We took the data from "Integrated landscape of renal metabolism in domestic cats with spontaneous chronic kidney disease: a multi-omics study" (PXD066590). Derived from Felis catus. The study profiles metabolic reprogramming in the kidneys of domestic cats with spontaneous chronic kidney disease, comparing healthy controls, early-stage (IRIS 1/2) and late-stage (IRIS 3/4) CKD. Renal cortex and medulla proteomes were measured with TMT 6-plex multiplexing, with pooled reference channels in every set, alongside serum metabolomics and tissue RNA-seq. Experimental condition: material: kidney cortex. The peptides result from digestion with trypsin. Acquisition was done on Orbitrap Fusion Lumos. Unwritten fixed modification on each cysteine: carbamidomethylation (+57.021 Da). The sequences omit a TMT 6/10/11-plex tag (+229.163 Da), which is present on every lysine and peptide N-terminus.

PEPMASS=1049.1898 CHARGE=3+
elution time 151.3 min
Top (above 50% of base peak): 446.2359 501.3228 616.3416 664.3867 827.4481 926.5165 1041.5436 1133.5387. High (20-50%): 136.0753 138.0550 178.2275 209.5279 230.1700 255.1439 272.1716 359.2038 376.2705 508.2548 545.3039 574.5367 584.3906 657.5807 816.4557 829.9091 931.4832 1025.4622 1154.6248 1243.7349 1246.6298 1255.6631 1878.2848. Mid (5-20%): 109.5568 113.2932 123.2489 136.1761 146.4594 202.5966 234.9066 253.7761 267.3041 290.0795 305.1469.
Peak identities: 272.1716 y2, 359.2038 y3, 446.2359 y4, 545.3039 y5, 616.3416 y6, 816.4557 y8, 931.4832 y9, 1133.5387 y11, 1246.6298 y12, 501.3228 b3, 664.3867 b4, 827.4481 b5, 926.5165 b6, 1041.5436 b7, 1154.6248 b8, 255.1439 y2-NH3, 290.0795 int CE, 136.0753 imm(Y), 230.1700 whole tag
Potential peptides:
1) SALYYVDLTGGQCELLSDDSLAVSSPR | confident
Elemental formula: C133[13C]4H218N33[15N]O48S; Calculated mass: 3144.5488 Da; Precursor mass error: -0.4 ppm; Explained intensity: 66%; Backbone bonds with an ion: 15 of 26; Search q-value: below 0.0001; From protein: Acylamino-acid-releasing enzyme (RNF123, A0ABI7ZM50); Protein's organism: Felis catus; Observed mass: 3144.548 Da